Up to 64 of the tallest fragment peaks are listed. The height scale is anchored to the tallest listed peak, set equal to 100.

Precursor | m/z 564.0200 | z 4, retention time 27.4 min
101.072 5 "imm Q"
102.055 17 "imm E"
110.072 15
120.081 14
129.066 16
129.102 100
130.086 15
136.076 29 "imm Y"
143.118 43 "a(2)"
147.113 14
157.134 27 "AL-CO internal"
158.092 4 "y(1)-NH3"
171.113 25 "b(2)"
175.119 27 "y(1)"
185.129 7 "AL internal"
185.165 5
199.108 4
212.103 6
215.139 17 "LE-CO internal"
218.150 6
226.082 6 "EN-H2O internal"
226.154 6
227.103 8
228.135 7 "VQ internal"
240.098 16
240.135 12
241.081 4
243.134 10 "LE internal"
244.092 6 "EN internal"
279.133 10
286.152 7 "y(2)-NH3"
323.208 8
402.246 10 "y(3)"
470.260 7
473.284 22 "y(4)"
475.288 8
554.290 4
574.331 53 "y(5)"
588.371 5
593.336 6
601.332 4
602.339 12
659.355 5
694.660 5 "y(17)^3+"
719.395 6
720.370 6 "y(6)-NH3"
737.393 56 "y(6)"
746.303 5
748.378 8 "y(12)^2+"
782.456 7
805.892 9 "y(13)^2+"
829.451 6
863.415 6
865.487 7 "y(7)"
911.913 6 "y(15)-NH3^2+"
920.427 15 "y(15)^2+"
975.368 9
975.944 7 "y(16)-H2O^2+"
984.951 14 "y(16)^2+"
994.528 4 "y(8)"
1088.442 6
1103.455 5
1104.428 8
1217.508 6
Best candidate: VALENDDRSEEEKYTAVQR via the M+1 peak
Probability correct: 0.65
Other candidates: VALEN[+0.9840]DDRSEEEKYTAVQR (prob. 0.25)
Protein: Ataxin-2 (ATXN2, Q99700) | Residues: 458-476 | Organism: Homo sapiens

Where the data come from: The sample was taken from Homo sapiens. Experimental condition: material: primary fibroblasts; treatment: untreated control; extract: nuclear protein fraction; method: LC-MS/MS Q Exactive, data-dependent, label-free. Digestion was done with trypsin. Which fragmentation method? HCD.